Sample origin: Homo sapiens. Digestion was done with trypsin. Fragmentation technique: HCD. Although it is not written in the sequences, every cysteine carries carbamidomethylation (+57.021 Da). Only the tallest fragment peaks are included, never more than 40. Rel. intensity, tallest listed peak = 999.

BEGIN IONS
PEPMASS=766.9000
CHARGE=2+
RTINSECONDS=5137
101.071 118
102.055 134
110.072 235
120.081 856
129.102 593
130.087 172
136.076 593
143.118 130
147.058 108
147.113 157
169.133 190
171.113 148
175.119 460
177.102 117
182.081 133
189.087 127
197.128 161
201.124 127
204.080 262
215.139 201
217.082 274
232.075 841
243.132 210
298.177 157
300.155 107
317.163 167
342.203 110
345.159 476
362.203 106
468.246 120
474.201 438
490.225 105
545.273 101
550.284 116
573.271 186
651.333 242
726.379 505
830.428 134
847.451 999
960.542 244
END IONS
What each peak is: 147.11 is y1+ +K, 362.20 is y3+ +TN, 550.28 is y5+ +ST, 651.33 is y6+ +T, 847.45 is y8+ +PV, 960.54 is y9+ +I, 232.08 is b2+ +(carb)-MG, 345.16 is b3+ +L, 474.20 is b4+ +E, 573.27 is b5+ +V, 129.10 is y1-H2O+, 130.09 is y1-NH3+, 830.43 is y8-NH3+, 147.06 is a1+, 204.08 is a2+, 317.16 is a3+, 545.27 is a5+, 143.12 is internal GL-CO, 169.13 is internal PV-CO, 171.11 is internal GL, 189.09 is internal TS, 197.13 is internal PV, 201.12 is internal VT, 215.14 is internal LE-CO, 243.13 is internal LE, 298.18 is internal PVT, 300.16 is internal GLE, 342.20 is internal LEV, 102.06 is imm(E)
Sequence: (carb)-MGLEVIPVTSTTNK (0.99)
PTMs: carbamylation on the N-terminus
Chemical formula: C65H113N17O23S
Calculated mass: 1531.7916 Da
Precursor error: -4.0 ppm
Backbone bonds with an ion: 9 of 13
Observed mass: 1531.785 Da